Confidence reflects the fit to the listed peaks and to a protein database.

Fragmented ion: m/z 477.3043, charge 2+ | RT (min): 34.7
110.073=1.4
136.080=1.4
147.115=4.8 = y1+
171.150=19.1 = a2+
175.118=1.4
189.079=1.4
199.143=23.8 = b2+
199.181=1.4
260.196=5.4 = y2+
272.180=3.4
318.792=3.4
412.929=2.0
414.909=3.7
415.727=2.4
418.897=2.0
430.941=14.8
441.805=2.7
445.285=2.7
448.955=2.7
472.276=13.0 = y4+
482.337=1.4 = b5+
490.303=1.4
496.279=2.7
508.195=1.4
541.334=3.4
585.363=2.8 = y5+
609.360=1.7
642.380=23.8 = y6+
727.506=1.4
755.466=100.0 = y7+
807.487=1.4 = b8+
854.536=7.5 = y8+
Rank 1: VVLGIPDLK - 0.99
Modified residues: none
Chemical formula: C45H80N10O12
Calculated mass: 952.5957 Da
Precursor mass error: -1.8 ppm
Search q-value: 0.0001
Protein: Cell wall hydroxyproline-rich glycoprotein (CEY00_Acc06988, A0A2R6RH73)
Taxon: Actinidia chinensis
Measured neutral mass: 952.594 Da

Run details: Species: Actinidia chinensis. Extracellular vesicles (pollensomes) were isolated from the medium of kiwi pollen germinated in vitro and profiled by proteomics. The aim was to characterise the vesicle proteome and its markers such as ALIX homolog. Sample details: material: extracellular vesicles from pollen; treatment: germinated pollen; medium: germination medium (10% sucrose, boric acid, calcium nitrate). The protease used was trypsin. What were the spectra measured on? TripleTOF 6600.